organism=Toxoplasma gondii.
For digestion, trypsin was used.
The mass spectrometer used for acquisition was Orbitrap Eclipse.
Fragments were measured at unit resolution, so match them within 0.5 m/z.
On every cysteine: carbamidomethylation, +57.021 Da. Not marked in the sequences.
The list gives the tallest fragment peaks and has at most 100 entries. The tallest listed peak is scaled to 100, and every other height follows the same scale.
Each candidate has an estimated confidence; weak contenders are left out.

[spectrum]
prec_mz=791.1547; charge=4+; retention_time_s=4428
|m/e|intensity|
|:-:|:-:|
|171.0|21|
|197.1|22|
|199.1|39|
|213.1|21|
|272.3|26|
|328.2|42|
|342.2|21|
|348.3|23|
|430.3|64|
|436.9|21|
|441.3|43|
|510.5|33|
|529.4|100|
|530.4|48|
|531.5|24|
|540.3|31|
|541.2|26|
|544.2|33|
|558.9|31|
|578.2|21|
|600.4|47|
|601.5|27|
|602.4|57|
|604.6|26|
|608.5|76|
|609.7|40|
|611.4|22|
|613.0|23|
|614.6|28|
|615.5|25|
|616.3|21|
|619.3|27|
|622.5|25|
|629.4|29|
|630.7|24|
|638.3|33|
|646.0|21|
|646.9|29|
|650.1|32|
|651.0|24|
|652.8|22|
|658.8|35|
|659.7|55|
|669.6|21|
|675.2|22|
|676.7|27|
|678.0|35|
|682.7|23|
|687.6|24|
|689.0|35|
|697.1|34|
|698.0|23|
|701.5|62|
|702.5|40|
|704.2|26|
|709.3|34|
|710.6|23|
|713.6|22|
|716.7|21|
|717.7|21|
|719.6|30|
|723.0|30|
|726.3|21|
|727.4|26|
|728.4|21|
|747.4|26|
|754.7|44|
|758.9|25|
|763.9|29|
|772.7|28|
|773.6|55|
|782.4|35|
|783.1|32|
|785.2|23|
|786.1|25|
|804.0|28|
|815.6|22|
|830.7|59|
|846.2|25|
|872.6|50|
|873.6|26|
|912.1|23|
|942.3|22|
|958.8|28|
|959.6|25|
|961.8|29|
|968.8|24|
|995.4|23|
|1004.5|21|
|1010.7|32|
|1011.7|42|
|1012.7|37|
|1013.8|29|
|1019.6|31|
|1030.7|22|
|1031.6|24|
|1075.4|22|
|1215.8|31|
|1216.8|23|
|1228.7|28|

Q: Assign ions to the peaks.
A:
  199.1 b2
  272.3 y2
  328.2 b3
  430.3 y4
  441.3 b4
  529.4 y5
  530.4 y5 isotope
  540.3 b5
  600.4 y6
  701.5 y7
  846.2 b17++
  959.6 y9
  1075.4 y22++
  1228.7 y12

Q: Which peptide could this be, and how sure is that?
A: VVELVTGEEGAAVVTVHAGDPTAEETAVSAPR (confidence 99%)